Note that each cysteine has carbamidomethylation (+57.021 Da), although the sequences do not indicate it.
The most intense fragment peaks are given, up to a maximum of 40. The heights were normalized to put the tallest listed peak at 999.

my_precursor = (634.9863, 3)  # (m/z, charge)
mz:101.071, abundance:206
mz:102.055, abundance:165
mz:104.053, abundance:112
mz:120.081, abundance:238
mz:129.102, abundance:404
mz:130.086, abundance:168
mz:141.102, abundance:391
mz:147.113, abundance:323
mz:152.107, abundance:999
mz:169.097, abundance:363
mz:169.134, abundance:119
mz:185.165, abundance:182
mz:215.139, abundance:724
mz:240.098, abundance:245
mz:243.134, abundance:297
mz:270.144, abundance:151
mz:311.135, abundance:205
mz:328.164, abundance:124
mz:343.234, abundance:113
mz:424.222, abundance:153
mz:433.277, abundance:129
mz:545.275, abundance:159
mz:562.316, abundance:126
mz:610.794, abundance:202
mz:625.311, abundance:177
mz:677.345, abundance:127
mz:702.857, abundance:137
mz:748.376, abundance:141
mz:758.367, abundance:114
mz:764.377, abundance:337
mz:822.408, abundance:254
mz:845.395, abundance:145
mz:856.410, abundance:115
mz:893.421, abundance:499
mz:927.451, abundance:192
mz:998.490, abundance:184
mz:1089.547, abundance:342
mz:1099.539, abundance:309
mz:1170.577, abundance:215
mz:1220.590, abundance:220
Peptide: LEQQALMK[Crotonyl]ESDEASKK, near certain
Modifications: crotonylation on K8; Elemental formula: C80H135N21O30S; Calculated monoisotopic mass: 1901.9404 Da; Precursor error: -1.8 ppm; Matched intensity: 53%; From protein: Chaperone protein ClpB (clpB, P63285); Position in protein: 424-439; Protein's organism: Escherichia coli; Observed mass: 1901.937 Da; Residues the ladder does not order: L1-E2, A5-L6, A13-K15
Annotation: a2 (215.139), y8 (893.421), y1-18 (129.102), y9 (1089.547), y7 (764.377), y1 (147.113), b2 (243.134), y14-17^2+ (822.408), y10 (1220.590), imm(Q) (101.071), y10^2+ (610.794), y1-17 (130.086), imm(E) (102.055), y9^2+ (545.275), y12^2+ (702.857), y4 (433.277), y6 (677.345), y5 (562.316), internal QQA (328.164), y13-17^2+ (758.367), imm(M) (104.053)

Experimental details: The origin of the sample is Escherichia coli. Protein cleavage by trypsin. Fragmentation: HCD; instrument: Q Exactive.